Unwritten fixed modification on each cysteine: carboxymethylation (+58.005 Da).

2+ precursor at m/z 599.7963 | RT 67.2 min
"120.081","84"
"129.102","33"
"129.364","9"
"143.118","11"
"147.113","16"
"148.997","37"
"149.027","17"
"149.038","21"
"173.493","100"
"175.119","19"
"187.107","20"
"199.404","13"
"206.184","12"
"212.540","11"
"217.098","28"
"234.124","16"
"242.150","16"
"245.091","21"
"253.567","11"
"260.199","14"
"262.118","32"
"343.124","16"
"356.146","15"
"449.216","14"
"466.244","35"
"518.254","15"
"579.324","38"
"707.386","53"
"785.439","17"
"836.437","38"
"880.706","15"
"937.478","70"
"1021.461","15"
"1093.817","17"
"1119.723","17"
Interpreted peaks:
175.119	y1
466.244	y3
579.324	y4
707.386	y5
836.437	y6
937.478	y7
262.118	b2
449.216	y3-NH3
245.091	b2-NH3
234.124	a2
242.150	internal QI
120.081	F immonium
Top hit: FNTEQIQYR
Match confidence: confident, 99%
Formula: C53H79N15O17 | Precursor error: +0.2 ppm | Share of listed intensity explained: 48% | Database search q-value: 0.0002 | Organism: Homo sapiens | Observed mass: 1197.578 Da

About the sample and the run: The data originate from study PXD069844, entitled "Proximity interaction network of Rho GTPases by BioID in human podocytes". Sample origin: Homo sapiens. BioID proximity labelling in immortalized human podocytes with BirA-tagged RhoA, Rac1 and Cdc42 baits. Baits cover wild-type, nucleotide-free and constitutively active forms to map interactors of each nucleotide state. The sample: material: immortalized podocytes, streptavidin pulldown. The sample was digested using trypsin. The data come from Orbitrap Fusion.